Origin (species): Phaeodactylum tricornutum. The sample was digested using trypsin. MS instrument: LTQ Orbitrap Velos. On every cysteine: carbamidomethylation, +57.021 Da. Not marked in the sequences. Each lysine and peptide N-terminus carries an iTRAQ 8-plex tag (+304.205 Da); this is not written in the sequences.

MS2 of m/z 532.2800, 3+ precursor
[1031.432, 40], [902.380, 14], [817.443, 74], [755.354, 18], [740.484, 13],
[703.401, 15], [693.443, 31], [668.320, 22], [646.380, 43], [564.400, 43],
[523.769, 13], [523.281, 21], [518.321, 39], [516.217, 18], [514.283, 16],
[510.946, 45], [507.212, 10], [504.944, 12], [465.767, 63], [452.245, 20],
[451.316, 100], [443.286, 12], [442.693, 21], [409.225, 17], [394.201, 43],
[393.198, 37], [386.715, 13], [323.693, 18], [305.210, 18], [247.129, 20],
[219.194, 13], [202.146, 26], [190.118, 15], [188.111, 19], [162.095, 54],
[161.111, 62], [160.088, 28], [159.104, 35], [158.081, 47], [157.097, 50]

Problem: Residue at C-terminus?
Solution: Lysine [K].

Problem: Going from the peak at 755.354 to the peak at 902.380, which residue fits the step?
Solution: A difference of 147.026 is observed; it matches methionine (M) with oxidation, residue mass 147.035.

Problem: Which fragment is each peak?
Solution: y1 +K 451.316, y2 +L 564.400, y3 +E 693.443, b1 +M(ox) 452.245, b3 +TD 668.320, b4 +S 755.354, b5 +M(ox) 902.380, b6 +E 1031.432, p-CH4SO+++ 510.946, tag ion 305.210

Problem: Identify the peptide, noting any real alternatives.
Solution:
1) M(ox)TDSM(ox)ELK, 0.99

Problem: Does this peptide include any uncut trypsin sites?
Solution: Count: 0.

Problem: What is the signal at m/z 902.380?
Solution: m/z 902.380 corresponds to b5, i.e. the first 5 residues (MTDSM), charge 1+.